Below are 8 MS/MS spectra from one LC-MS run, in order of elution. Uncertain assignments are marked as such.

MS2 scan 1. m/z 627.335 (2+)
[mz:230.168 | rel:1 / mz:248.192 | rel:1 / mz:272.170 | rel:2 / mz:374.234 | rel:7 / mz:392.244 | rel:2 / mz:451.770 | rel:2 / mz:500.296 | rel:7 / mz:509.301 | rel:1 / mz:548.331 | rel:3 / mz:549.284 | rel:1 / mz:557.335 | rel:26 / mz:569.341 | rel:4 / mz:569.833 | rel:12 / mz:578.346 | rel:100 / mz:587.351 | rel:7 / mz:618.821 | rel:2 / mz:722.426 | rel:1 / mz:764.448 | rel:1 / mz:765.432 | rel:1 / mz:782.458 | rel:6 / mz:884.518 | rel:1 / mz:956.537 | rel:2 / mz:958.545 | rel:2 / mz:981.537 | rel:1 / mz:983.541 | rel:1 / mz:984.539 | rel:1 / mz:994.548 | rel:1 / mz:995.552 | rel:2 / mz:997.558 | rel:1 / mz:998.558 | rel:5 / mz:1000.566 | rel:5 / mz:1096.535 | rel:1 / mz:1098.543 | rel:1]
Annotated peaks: [(578.346, "prec-H3PO4^2+"), (782.458, "y7"), (618.821, "prec-NH3^2+"), (272.170, "y2"), (765.432, "y7-NH3"), (764.448, "y7-H2O"), (884.518, "b6-H3PO4")]
Top hit: (tmtpro)-S(ph)PSGLRPR [0.45]; alternatively anything else [0.55]

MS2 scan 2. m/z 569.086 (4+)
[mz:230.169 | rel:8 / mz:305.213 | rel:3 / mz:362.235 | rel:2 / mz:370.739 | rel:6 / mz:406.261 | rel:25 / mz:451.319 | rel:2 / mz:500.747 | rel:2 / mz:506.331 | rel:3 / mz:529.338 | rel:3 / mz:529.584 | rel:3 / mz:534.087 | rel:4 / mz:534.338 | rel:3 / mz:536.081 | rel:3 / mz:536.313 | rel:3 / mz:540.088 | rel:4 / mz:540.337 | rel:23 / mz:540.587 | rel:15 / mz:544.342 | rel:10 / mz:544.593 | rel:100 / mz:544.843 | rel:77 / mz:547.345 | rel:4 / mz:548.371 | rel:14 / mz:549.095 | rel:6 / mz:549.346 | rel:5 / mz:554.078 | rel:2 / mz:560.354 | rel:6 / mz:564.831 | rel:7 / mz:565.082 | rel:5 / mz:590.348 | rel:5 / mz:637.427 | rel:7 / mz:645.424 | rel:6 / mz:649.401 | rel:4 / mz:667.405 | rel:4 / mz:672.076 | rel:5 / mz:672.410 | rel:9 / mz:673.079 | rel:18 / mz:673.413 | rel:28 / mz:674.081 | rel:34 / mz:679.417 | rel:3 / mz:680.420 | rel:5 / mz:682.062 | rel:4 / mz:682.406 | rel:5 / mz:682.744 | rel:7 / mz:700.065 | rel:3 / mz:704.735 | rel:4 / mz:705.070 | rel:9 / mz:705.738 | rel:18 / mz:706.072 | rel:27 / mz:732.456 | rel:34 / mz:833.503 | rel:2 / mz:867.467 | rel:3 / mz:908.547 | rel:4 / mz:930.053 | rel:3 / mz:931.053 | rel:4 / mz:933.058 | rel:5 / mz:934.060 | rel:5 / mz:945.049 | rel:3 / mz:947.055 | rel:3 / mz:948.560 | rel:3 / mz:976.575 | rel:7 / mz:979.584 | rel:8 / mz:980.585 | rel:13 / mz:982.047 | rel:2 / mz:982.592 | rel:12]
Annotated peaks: [(544.593, "prec-H3PO4^4+"), (544.843, "prec-H3PO4^4+ iso1"), (548.371, "y2"), (564.831, "prec-NH3^4+"), (637.427, "y6^2+"), (645.424, "y3"), (565.082, "prec-NH3^4+ iso1"), (305.213, "whole tag"), (451.319, "y1"), (500.747, "b5^2+")]
Top hit: (tmtpro)-RESS(ph)RPVK(tmtpro)PPK(tmtpro) [0.40]; alternatively (tmtpro)-RES(ph)SRPVK(tmtpro)PPK(tmtpro) [0.30]; alternatively anything else [0.30]

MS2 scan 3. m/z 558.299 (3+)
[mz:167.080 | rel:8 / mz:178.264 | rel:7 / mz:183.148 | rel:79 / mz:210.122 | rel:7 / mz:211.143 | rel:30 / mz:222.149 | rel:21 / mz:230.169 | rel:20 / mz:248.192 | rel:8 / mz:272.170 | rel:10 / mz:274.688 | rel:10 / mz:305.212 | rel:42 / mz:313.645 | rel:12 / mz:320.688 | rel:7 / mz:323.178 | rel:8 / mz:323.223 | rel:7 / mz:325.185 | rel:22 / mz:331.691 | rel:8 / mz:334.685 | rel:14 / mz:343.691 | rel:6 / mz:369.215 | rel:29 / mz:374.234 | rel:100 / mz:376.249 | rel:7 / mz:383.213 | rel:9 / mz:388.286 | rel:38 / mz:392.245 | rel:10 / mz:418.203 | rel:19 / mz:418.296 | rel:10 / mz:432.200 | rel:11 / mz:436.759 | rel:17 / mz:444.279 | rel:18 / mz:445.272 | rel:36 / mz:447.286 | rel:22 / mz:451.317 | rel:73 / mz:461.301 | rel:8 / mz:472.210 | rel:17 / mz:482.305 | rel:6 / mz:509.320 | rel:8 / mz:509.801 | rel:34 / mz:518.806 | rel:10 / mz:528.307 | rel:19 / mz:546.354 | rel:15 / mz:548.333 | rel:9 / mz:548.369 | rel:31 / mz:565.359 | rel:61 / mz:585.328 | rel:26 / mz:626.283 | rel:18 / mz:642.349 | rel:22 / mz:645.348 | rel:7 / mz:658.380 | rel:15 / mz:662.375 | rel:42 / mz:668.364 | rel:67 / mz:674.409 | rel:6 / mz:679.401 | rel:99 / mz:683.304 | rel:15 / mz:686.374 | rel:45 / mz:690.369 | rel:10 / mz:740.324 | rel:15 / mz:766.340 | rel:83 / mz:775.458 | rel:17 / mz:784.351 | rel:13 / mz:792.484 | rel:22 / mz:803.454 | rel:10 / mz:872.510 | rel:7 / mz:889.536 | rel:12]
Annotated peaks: [(679.401, "y3"), (766.340, "b5-H2O"), (183.148, "int PL-CO"), (451.317, "y1"), (565.359, "y2"), (686.374, "b5-H3PO4"), (662.375, "y3-NH3"), (305.212, "whole tag"), (445.272, "y5^2+"), (211.143, "int PL"), (585.328, "b4-H3PO4"), (325.185, "int PLN"), (792.484, "y4"), (528.307, "b3-H3PO4"), (626.283, "b3"), (436.759, "y5-NH3^2+"), (775.458, "y4-NH3"), (472.210, "b1"), (683.304, "b4"), (784.351, "b5"), (889.536, "y5"), (548.333, "y2-NH3"), (331.691, "y3-NH3^2+"), (872.510, "y5-NH3")]
Top hit: (tmtpro)-S(ph)PGGTPLNNK(tmtpro) [0.99]

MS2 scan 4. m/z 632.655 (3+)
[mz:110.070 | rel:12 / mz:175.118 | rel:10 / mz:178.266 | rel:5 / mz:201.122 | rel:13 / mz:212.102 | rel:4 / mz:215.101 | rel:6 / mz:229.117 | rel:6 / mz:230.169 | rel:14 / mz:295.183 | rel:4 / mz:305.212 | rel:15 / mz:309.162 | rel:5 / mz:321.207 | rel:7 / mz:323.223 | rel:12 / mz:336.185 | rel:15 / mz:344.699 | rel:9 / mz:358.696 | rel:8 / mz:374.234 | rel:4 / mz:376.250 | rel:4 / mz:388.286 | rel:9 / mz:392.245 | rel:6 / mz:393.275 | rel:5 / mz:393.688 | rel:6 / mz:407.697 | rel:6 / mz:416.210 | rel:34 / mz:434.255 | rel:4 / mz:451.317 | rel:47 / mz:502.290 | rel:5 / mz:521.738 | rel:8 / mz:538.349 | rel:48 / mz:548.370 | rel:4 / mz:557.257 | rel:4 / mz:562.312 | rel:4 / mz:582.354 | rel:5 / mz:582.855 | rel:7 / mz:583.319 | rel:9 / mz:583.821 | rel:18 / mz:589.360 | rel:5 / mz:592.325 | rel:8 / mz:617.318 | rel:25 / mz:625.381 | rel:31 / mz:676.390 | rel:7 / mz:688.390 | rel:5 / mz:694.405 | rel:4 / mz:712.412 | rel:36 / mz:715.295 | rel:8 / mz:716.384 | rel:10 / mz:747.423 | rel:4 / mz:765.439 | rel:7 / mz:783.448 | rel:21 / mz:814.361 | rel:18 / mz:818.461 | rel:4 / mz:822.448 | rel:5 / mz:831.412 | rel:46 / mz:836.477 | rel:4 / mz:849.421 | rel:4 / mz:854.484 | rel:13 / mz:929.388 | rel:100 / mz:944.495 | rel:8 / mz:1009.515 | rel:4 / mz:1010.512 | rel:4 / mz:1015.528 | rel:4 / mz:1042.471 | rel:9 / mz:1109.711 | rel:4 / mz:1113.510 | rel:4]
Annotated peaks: [(929.388, "b5"), (538.349, "y2"), (451.317, "y1"), (831.412, "b5-H3PO4"), (712.412, "y4"), (625.381, "y3"), (617.318, "b3-H3PO4"), (783.448, "y5"), (814.361, "b4"), (305.212, "whole tag"), (854.484, "y6"), (201.122, "int DI-CO"), (716.384, "b4-H3PO4"), (1042.471, "b6"), (944.495, "b6-H3PO4"), (715.295, "b3"), (765.439, "y5-H2O"), (229.117, "int DI"), (215.101, "int VD"), (434.255, "b1"), (1113.510, "b7"), (1015.528, "b7-H3PO4"), (694.405, "y4-H2O"), (836.477, "y6-H2O")]
Top hit: (tmtpro)-ES(ph)NVDIAASSSK(tmtpro) [0.99]

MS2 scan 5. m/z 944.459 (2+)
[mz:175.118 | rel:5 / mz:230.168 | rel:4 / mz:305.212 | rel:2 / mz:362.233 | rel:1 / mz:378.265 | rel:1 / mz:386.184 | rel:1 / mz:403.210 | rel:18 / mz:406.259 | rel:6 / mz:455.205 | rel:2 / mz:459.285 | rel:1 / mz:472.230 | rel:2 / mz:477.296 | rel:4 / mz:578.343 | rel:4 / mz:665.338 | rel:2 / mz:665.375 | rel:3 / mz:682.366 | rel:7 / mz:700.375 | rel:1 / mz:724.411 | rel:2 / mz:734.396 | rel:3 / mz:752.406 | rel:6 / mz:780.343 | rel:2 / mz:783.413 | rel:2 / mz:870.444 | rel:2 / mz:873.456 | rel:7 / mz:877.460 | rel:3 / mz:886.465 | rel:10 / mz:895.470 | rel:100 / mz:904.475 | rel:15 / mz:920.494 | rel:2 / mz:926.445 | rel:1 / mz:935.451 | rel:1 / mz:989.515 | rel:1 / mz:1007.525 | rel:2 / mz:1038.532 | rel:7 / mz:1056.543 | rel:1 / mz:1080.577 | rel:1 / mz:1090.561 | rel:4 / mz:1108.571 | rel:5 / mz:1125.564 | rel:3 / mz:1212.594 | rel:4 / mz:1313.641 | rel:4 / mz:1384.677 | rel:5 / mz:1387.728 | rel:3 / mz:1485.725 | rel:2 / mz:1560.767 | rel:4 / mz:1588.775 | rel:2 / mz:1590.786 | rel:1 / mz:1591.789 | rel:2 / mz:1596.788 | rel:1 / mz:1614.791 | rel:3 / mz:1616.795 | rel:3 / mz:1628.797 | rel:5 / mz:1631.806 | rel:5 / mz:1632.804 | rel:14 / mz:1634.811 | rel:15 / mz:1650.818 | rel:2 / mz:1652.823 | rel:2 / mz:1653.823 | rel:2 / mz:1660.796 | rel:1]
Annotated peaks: [(895.470, "prec-H3PO4^2+"), (403.210, "y3"), (682.366, "y6-H3PO4"), (1038.532, "y10-H3PO4"), (406.259, "b1"), (752.406, "b5"), (175.118, "y1"), (1108.571, "b9"), (1384.677, "y14-H3PO4"), (477.296, "b2"), (1090.561, "b9-H2O"), (1212.594, "y12-H3PO4"), (1313.641, "y13-H3PO4"), (578.343, "b3"), (1387.728, "b12-H3PO4"), (734.396, "b5-H2O"), (1125.564, "y11-H3PO4"), (665.375, "b4"), (1007.525, "b8"), (920.494, "b7"), (305.212, "whole tag"), (472.230, "y4-H3PO4"), (780.343, "y6"), (783.413, "y7-H3PO4"), (870.444, "y8-H3PO4"), (724.411, "a5"), (935.451, "prec-H2O^2+"), (386.184, "y3-NH3"), (989.515, "b8-H2O"), (378.265, "a1"), (459.285, "b2-H2O"), (1080.577, "a9")]
Top hit: (tmtpro)-TATSSPASTPLS(ph)PMR [0.99]

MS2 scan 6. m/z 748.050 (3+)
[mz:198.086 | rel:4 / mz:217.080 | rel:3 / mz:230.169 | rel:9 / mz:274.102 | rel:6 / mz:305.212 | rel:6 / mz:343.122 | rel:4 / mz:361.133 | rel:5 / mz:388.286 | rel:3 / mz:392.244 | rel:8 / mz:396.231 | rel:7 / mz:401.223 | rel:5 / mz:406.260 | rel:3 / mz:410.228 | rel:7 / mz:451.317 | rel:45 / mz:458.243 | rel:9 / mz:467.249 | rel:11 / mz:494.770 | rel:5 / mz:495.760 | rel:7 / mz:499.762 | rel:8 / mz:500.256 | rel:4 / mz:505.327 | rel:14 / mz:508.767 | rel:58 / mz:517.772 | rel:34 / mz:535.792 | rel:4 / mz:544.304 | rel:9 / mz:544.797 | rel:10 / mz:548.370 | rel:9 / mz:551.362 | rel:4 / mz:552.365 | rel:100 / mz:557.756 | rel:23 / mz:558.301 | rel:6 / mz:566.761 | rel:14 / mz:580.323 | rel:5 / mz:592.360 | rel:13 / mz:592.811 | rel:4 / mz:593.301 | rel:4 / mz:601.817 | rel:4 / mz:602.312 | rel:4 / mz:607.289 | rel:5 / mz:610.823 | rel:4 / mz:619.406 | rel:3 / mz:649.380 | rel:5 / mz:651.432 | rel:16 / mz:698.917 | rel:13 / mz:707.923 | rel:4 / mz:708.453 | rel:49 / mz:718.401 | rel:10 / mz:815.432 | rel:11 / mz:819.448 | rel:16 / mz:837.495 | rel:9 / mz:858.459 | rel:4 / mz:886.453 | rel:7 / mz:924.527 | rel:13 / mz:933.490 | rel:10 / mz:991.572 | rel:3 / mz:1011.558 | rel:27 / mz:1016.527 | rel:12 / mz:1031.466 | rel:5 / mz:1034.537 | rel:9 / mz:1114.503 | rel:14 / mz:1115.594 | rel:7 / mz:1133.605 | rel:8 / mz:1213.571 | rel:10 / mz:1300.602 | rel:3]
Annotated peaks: [(552.365, "y2"), (708.453, "y4"), (451.317, "y1"), (1011.558, "y7"), (651.432, "y3"), (819.448, "b6-H3PO4"), (1114.503, "b8-H2O"), (505.327, "b2"), (592.360, "b3"), (924.527, "y6"), (933.490, "b7-H3PO4"), (1213.571, "b9-H2O"), (718.401, "b5-H3PO4"), (837.495, "y5"), (1034.537, "b8-H3PO4"), (1133.605, "b9-H3PO4"), (392.244, "b1"), (305.212, "whole tag"), (274.102, "int SEG"), (649.380, "b4"), (1031.466, "b7"), (361.133, "int SSEG"), (217.080, "int SE"), (1300.602, "b10-H2O")]
Top hit: (tmtpro)-SLSGS(ph)TNTVSSEGVTK(tmtpro) [0.85]; alternatively (tmtpro)-SLSGST(ph)NTVSSEGVTK(tmtpro) [0.10]

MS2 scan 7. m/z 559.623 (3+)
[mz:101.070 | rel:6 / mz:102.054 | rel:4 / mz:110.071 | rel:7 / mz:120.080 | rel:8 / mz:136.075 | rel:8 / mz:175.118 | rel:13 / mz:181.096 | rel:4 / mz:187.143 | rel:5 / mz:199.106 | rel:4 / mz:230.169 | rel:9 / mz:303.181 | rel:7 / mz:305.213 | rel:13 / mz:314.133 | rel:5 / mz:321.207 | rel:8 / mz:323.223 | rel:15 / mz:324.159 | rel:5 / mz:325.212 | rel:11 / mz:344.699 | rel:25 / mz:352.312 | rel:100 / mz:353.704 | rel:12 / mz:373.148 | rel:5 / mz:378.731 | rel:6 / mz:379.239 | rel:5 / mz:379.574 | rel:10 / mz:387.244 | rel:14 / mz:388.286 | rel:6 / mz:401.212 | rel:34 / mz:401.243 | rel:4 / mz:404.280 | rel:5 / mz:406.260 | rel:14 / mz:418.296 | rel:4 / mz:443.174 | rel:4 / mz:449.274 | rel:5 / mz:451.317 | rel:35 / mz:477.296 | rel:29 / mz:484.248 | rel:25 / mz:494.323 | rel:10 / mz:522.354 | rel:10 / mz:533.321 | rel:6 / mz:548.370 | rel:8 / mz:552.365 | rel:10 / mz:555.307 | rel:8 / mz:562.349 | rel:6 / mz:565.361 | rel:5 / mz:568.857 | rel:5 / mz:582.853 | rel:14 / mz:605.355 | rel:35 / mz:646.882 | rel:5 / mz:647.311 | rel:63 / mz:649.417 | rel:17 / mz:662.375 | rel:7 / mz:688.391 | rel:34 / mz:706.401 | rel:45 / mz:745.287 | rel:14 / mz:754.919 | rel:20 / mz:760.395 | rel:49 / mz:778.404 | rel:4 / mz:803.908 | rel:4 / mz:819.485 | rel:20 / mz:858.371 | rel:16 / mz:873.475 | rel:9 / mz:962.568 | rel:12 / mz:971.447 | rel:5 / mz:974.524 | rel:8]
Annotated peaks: [(647.311, "y5-H3PO4"), (760.395, "y6-H3PO4"), (706.401, "b4"), (605.355, "b3"), (688.391, "b4-H2O"), (401.212, "y3"), (477.296, "b2"), (484.248, "y4-H3PO4"), (819.485, "b5"), (858.371, "y6"), (745.287, "y5"), (406.260, "b1"), (175.118, "y1"), (305.213, "whole tag"), (873.475, "y7-H3PO4"), (136.075, "immonium Y"), (974.524, "y8-H3PO4"), (101.070, "immonium Q"), (373.148, "y5^2+"), (324.159, "y5-H3PO4^2+"), (971.447, "y7"), (102.054, "immonium E")]
Top hit: (tmtpro)-TAQTLLYT(ph)PER [0.99]

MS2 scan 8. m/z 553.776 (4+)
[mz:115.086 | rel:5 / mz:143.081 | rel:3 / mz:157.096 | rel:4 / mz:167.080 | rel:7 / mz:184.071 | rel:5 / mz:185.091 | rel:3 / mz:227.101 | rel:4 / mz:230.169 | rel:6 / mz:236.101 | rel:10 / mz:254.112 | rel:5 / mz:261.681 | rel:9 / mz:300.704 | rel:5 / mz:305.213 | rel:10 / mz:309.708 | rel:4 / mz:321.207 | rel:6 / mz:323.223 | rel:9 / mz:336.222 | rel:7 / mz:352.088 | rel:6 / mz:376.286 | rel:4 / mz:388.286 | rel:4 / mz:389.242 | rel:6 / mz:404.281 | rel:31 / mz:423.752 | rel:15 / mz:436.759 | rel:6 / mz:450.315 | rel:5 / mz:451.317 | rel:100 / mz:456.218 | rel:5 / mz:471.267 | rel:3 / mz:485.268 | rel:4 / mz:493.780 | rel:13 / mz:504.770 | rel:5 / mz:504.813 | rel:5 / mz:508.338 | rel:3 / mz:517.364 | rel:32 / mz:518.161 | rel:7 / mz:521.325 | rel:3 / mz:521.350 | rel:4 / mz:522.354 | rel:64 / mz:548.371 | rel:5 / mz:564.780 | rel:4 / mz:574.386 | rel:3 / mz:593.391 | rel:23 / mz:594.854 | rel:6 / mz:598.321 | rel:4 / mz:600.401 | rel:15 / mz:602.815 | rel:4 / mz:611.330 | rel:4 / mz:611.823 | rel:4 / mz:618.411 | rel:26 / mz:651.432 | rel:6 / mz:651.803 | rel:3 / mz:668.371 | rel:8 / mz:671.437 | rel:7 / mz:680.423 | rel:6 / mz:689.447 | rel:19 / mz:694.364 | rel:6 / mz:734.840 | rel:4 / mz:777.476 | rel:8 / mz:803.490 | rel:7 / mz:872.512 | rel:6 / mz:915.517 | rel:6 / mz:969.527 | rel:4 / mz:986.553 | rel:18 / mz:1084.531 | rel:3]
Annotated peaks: [(451.317, "y1"), (522.354, "y2"), (517.364, "b2"), (404.281, "b1"), (618.411, "b3"), (593.391, "y3"), (689.447, "b4"), (986.553, "b7-H3PO4"), (423.752, "y6-H3PO4^2+"), (600.401, "b3-H2O"), (305.213, "whole tag"), (261.681, "y2^2+"), (777.476, "y5"), (671.437, "b4-H2O"), (803.490, "b5"), (167.080, "int PS-H2O"), (872.512, "b6-H3PO4"), (680.423, "y4"), (389.242, "y5^2+"), (352.088, "int PSS(ph)"), (115.086, "int AA-CO"), (564.780, "y8^2+"), (376.286, "a1"), (157.096, "int PS-CO"), (143.081, "int AA"), (1084.531, "b7"), (185.091, "int PS")]
Top hit: (tmtpro)-VLTANS(ph)NPSS(ph)PSAAK(tmtpro) [0.95]

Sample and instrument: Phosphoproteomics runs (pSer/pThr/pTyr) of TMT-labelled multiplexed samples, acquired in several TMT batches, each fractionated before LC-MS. Conditions of this sample: fraction: 7. Proteolytic enzyme: trypsin. Fragmentation: HCD.